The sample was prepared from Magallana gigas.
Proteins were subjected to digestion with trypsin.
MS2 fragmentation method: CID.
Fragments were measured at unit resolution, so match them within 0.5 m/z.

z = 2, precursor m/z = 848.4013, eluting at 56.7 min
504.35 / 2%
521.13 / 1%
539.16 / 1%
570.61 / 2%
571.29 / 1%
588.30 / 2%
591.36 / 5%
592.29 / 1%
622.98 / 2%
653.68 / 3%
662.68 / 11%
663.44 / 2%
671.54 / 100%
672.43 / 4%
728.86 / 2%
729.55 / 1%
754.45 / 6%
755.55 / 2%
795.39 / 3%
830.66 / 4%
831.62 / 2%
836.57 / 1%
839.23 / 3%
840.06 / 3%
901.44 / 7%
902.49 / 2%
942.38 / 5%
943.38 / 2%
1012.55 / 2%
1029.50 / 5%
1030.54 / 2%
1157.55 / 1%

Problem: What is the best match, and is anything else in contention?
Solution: (pyro)-QQDPSQQFYSTQKK
Reliability: 0.99

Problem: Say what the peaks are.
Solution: 671.54 = y11++, 662.68 = y11-H2O++, 901.44 = y7+, 754.45 = y6+, 1029.50 = y8+, 942.38 = b8+, 591.36 = y5+, 795.39 = b7+, 943.38 = b8+ isotope, 728.86 = y12++, 1030.54 = y8+ isotope, 755.55 = y6+ isotope, 1012.55 = y8-NH3+, 622.98 = y10++, 504.35 = y4+, 902.49 = y7+ isotope, 592.29 = y5+ isotope

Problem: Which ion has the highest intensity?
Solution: m/z 671.54: y11++, the last 11 residues (PSQQFYSTQKK), charge 2+.

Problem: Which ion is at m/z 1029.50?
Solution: What appears at m/z 1029.50 is y8+, namely the last 8 residues (QFYSTQKK), charge 1+.

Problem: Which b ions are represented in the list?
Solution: b7 and b8.